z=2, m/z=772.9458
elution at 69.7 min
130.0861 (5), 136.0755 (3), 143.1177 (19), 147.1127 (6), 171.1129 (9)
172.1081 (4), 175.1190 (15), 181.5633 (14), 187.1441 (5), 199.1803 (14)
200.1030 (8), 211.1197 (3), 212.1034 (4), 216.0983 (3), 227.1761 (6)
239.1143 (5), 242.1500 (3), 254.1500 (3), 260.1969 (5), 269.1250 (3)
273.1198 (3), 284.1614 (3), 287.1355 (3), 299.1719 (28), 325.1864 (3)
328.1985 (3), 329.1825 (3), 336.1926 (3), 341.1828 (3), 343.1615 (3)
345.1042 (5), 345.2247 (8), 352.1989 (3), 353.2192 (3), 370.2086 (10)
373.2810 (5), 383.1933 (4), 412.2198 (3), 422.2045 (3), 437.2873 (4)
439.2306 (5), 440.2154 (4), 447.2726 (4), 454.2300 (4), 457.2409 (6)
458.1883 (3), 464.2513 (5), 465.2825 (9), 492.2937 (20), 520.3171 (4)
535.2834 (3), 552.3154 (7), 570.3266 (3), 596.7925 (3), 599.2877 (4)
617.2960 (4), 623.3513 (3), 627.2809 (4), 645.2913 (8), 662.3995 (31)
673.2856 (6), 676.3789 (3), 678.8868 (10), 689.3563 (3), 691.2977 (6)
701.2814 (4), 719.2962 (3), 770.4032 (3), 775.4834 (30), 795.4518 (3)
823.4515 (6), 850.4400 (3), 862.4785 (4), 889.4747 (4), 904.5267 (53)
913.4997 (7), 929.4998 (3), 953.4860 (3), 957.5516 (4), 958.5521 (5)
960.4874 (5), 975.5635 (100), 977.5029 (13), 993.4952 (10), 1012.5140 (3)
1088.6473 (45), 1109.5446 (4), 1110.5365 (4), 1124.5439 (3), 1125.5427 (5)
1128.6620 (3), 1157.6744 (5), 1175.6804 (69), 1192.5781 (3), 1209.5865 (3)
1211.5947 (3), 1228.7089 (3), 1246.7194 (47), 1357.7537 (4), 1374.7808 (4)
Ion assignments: 143.12 -> a2, 171.11 -> b2, 172.11 -> QA-CO internal, 175.12 -> y1, 200.10 -> QA internal, 242.15 -> LQ internal, 269.13 -> QAS-H2O internal, 287.14 -> QAS internal, 299.17 -> b3, 328.20 -> y2-NH3, 345.22 -> y2, 352.20 -> b4-H2O, 370.21 -> b4, 439.23 -> b5-H2O, 440.22 -> b5-NH3, 457.24 -> b5, 492.29 -> y3, 552.32 -> b6-H2O, 570.33 -> b6, 623.35 -> b7-H2O, 662.40 -> y4, 678.89 -> y11-H2O++, 770.40 -> b8, 775.48 -> y5, 904.53 -> y6, 957.55 -> y7-H2O, 975.56 -> y7, 1088.65 -> y8, 1157.67 -> y9-H2O, 1175.68 -> y9, 1228.71 -> y10-H2O, 1246.72 -> y10, 1357.75 -> y11-NH3, 1374.78 -> y11
First choice: GLQASLAEIK[+42.0106]FK[+42.0106]R
Estimated probability: 90%
Modifications: acetylation on K10 and acetylation on K12; Molecular formula: C70H117N19O20; Calculated mass: 1543.8722 Da; Intensity explained: 66%; From protein: Glutamine-dependent NAD(+) synthetase (QNS1, P38795); Species: Saccharomyces cerevisiae; Measured neutral mass: 1543.877 Da; Residues the ladder does not order: G1-L2

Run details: organism=Saccharomyces cerevisiae. Proteolysis: trypsin. Fragmentation: HCD; instrument: Orbitrap Eclipse.